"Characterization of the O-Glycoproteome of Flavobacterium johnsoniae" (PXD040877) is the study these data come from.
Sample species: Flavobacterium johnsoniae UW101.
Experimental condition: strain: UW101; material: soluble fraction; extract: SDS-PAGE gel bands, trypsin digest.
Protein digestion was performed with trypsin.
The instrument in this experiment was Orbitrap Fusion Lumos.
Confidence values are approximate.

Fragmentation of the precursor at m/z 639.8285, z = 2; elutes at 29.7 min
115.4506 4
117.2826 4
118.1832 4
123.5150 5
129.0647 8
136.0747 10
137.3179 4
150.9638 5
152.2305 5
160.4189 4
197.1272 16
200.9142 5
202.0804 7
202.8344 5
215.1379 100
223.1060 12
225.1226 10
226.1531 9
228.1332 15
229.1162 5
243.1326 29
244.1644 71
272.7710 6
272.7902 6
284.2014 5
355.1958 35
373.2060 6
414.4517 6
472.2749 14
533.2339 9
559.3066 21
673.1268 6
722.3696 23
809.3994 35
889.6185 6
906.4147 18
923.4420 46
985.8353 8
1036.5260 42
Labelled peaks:
| m/z | ion |
|---|---|
| 244.1644 | y2 |
| 373.2060 | y3 |
| 472.2749 | y4 |
| 559.3066 | y5 |
| 722.3696 | y6 |
| 809.3994 | y7 |
| 923.4420 | y8 |
| 1036.5260 | y9 |
| 243.1326 | b2 |
| 226.1531 | y2-H2O |
| 355.1958 | y3-H2O |
| 906.4147 | y8-NH3 |
| 225.1226 | b2-H2O |
| 215.1379 | a2 |
| 202.0804 | int(NS) |
| 228.1332 | int(LN) |
| 229.1162 | int(VE) |
| 136.0747 | imm(Y) |
ID: EILNSYSVEPK (0.99)
Mods: none
Calculated mass: 1277.6503 Da
Bond coverage: 8 of 10
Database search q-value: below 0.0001
Order not fixed by the main ion series: E1-I2, P10-K11